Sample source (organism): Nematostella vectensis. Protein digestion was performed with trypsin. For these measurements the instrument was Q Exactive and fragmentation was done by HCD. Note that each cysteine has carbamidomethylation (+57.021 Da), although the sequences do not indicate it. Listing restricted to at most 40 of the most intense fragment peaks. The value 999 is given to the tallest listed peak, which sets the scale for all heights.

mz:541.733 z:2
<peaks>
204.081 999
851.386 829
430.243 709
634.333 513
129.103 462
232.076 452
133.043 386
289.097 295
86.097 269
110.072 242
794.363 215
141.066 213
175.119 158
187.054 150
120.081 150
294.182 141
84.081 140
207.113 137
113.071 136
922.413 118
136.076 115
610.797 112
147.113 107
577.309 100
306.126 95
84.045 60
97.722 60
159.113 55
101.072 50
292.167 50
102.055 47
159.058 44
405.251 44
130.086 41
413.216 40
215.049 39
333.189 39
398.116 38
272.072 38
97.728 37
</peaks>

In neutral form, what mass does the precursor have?
1081.451 Da, which is the difference m/z − 1.00728 multiplied by 2.

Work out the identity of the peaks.
175.12 y1 +R, 333.19 y3 +SA, 430.24 y4 +P, 577.31 y5 +F, 634.33 y6 +G, 794.36 y7 +C, 851.39 y8 +G, 232.08 b2 +CA, 289.10 b3 +G, 413.22 y4-NH3, 133.04 a1, 204.08 a2, 120.08 imm F

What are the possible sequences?
CAGCGFPSAR [secure]

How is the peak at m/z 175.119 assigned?
At m/z 175.119 the ion is y1, which denotes the last residue (R), charge 1+.